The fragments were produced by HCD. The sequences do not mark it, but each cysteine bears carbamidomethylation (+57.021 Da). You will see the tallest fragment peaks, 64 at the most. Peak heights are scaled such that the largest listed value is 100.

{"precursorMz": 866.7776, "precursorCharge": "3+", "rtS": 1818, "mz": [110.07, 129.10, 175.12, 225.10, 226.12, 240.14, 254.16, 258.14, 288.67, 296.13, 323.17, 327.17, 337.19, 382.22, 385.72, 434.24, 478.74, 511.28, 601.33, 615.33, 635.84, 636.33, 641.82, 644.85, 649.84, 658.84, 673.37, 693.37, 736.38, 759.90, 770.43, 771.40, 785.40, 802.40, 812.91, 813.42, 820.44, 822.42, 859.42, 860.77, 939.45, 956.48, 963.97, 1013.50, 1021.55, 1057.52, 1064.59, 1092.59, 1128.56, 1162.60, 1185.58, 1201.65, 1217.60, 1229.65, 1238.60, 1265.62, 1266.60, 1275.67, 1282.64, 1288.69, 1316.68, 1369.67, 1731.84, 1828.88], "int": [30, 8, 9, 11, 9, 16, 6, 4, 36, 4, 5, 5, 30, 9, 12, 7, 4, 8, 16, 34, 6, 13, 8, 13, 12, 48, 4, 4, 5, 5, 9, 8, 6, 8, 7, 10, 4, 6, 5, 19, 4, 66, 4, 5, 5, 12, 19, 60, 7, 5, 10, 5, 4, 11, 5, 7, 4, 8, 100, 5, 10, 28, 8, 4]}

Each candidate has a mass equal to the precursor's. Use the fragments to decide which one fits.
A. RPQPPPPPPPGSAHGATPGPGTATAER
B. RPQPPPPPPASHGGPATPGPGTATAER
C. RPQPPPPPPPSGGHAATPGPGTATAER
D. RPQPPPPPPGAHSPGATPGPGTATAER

Candidate D: RPQPPPPPPGAHSPGATPGPGTATAER. The matched b and y ions number 20 for A, 23 for B, 19 for C and 30 for D.

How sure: 0.99
Ions assigned: y14 1282.64; y10 956.48; b11 1092.59; b13++ 658.84; b5++ 288.67; b12++ 615.33; b6++ 337.19; imm H 110.07; y15 1369.67; precursor-H2O+++ 860.77; a11 1064.59; b4++ 240.14; b7++ 385.72; b13-H2O++ 649.84; y11 1057.52; b12 1229.65; internal HS 225.10; b17-H2O++ 13C 813.42; b13 1316.68; y13 1185.58; y1 175.12; b7 770.43; internal PQ 226.12; b3 382.22; y14++ 641.82; y8 802.40; b16++ 771.40; b10++ 511.28; y19 1731.84; b17-H2O++ 812.91; y12 1128.56; y14-NH3 1265.62; b8++ 434.24; b2 254.16; a13 1288.69; internal PQP 323.17; b10 1021.55; y9 859.42; internal PGAT 327.17; b6 673.37; y10-NH3 939.45; y20 1828.88; y10++ 478.74; internal AHS 296.13